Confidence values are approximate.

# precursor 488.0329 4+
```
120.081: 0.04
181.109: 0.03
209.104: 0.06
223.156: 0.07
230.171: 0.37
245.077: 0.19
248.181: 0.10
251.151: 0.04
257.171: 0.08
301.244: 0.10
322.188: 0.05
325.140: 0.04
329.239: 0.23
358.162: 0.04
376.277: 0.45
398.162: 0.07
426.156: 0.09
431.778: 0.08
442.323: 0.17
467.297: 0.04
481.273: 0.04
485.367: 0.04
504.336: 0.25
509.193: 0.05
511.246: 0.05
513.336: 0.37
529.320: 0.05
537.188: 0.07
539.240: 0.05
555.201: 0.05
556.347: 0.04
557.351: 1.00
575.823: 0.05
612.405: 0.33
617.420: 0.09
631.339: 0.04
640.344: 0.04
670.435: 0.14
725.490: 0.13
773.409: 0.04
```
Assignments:
376.28  y1 +K(+229.16)
513.34  y2 +H
257.17  y2++
612.41  y3 +V
725.49  y4 +I
431.78  y5++ +H
467.30  y6++ +A
575.82  y8++ +GC(+57.02)
640.34  y9++ +E
329.24  b1 +(+229.16)-V
442.32  b2 +I
557.35  b3 +D
670.44  b4 +I
631.34  y9-H2O++
301.24  a1
181.11  internal AH-CO
209.10  internal AH
223.16  internal HI-CO
251.15  internal HI
322.19  internal AHI
358.16  internal DIE
426.16  internal GC(+57.02)AH
230.17  whole tag
Sequence: (+229.16)-VIDIEGC(+57.02)AHIVHK(+229.16)
Chance of being right: 99%
PTMs: a TMT 6/10/11-plex tag on the N-terminus, carbamidomethylation on C7 and a TMT 6/10/11-plex tag on K13
Chemical formula: C81[13C]8H147N21[15N]2O23S
Precursor error: +2.8 ppm
Matched intensity: 76%
Bond coverage: 11 of 12
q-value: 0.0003
Source protein: Cystathionine gamma-lyase (CTH, P32929)
Protein positions: 166-178
Species: Homo sapiens
Order not fixed by the main ion series: G6-C7

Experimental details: The origin of the sample is Homo sapiens. Recorded for this sample: material: lung tissue; clinical group: never-smoker lung adenocarcinoma without EGFR or ALK alteration; extract: tryptic peptides, high-pH reversed-phase fraction, global proteome; fraction: 23. Cleavage enzyme: trypsin. How were the spectra acquired? On Q Exactive, using HCD.